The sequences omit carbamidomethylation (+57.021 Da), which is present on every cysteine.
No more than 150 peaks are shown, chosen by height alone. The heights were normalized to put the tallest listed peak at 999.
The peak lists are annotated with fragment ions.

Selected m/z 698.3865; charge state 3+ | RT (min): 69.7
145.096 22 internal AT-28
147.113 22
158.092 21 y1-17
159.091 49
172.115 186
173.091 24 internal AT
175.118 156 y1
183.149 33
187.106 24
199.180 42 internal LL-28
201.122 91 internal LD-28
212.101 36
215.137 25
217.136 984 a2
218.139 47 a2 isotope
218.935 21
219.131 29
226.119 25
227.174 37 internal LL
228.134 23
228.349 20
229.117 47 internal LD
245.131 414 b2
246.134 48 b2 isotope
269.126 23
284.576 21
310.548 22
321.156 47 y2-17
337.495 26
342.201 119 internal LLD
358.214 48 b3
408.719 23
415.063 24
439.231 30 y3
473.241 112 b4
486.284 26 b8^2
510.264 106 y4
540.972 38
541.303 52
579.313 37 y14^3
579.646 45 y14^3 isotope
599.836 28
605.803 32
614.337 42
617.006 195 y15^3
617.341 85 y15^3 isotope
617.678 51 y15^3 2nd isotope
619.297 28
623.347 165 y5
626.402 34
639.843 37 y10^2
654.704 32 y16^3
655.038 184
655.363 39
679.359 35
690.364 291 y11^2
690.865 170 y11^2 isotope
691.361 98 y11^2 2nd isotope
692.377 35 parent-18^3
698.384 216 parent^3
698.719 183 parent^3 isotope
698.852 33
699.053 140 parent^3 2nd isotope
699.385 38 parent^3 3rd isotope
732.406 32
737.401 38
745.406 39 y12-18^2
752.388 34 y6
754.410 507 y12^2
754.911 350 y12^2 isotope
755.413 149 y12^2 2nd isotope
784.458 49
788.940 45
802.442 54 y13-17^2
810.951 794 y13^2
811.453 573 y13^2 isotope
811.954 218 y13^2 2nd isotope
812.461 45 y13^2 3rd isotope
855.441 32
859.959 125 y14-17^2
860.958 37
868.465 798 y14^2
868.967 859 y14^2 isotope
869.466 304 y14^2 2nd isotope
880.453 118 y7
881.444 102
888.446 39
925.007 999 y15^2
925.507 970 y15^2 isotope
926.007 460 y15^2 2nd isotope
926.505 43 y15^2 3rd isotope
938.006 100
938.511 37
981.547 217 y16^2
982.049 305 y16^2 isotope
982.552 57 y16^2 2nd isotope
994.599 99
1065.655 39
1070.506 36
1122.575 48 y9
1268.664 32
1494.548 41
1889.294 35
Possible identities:
  MLLDIKTRLEQEIATYR (secure)
Mods: none | Calculated monoisotopic mass: 2092.1351 Da | Precursor mass error: +1.2 ppm | Precursor neutral mass: 2092.138 Da

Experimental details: The sample under study is from Homo sapiens. Sample conditions: material: urine; method: MStern blot, Q Exactive, 75 min gradient, DDA. The enzyme used for digestion was trypsin. Tandem mass spectra were obtained by HCD.